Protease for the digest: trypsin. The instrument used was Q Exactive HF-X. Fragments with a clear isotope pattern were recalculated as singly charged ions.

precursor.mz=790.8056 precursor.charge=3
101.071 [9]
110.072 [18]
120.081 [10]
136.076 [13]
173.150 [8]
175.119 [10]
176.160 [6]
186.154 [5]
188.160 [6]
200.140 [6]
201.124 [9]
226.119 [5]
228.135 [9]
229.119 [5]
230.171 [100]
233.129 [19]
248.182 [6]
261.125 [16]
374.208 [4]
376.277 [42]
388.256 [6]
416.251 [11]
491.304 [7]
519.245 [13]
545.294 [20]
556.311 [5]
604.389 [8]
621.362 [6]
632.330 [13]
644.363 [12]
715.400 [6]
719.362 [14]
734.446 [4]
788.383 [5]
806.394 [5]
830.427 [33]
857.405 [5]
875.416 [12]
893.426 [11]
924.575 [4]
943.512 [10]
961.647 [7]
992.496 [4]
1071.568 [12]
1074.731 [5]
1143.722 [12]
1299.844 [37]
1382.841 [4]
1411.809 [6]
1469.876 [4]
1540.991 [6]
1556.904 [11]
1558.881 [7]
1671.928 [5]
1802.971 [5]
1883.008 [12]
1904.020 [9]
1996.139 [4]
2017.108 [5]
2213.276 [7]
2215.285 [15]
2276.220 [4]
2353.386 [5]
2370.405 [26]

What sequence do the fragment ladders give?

The precursor is at m/z 790.8056, its charge is 3+, and its neutral mass is 2369.395 Da.

y ions: C-terminus first, starting mass water plus a proton (19.018):
y1 376.277: +357.259 = K(+229.16)
y2 491.304: +115.027 = D
y3 604.389: +113.085 = L/I
y4 961.647: +357.258 = K(+229.16)
y5 1074.731: +113.084 = L/I
y7 1299.844: +225.113 = a gap, perhaps P + Q
y9 1540.991: +241.147 = a gap, perhaps L/I + Q
Spacing between the final y ion and MH+: 829.41 = residues not identified by this step

The b ions, taken from the N-terminus, build up from a proton (1.007):
b1 416.251: +415.244 = W with the terminal +229.16
b2 545.294: +129.043 = E
b3 644.363: +99.069 = V
b4 715.400: +71.037 = A
b5 830.427: +115.027 = D
b6 943.512: +113.085 = L/I
b7 1071.568: +128.056 = Q

Reading, N- to C-terminus: (tmt)-WEVADLQ<gap 225.113>LK(tmt)LDK(tmt) (unresolved stretches are given as masses). Mass does not tell L from I, so L stands for either.

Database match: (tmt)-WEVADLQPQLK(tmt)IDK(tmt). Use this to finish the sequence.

225.113 Da is PQ, whose residues add up to 225.111.
The whole peptide comes to 2369.393 Da, against 2369.395 measured.

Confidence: near certain
Identified fragments: 376.28 -> y_1 | 491.30 -> y_2 | 604.39 -> y_3 | 961.65 -> y_4 | 1074.73 -> y_5 | 1299.84 -> y_7 | 1540.99 -> y_9 | 416.25 -> b_1 | 545.29 -> b_2 | 644.36 -> b_3 | 715.40 -> b_4 | 830.43 -> b_5 | 943.51 -> b_6 | 1071.57 -> b_7 | 388.26 -> a_1 | 2370.41 -> precursor | 924.58 -> internal PQLK(tmt)ID | 101.07 -> Imm-Q | 230.17 -> cleaved tag